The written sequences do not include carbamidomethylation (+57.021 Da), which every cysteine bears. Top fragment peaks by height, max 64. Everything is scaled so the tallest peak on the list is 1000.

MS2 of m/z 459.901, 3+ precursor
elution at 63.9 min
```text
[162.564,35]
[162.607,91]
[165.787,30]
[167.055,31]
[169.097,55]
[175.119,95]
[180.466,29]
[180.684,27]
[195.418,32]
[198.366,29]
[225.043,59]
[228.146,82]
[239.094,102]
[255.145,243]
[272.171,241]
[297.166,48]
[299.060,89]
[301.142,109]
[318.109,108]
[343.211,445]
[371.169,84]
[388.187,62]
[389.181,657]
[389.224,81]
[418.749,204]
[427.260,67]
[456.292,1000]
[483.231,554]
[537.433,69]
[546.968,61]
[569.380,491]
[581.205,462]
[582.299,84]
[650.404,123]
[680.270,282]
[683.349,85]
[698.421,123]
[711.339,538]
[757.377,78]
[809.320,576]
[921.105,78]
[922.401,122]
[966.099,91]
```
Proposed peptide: RAS[Phospho]ADVELLAPR
How sure: confident
Other contenders: n/a
Molecular formula: C55H97N18O21P | Calculated monoisotopic mass: 1376.6813 Da | Explained intensity: 68% | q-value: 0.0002 | Residues whose order the peaks leave open: R1-A2, S3-D5
Ions assigned:
ion	m/z
y1+	175.119
y2+	272.171
y3+	343.211
y4+	456.292
y5+	569.380
y6+	698.421
b2+	228.146
b5+	581.205
b6+	680.270
b7+	809.320
b8+	922.401
y2-NH3+	255.145
b3-H3PO4+	297.166
b5-H3PO4+	483.231
b6-H3PO4+	582.299
b7-H3PO4+	711.339
internal AP	169.097

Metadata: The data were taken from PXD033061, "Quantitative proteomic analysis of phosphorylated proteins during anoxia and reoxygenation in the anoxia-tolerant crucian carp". The sample was obtained from Carassius carassius. Protein cleavage by trypsin. Measured on Q Exactive.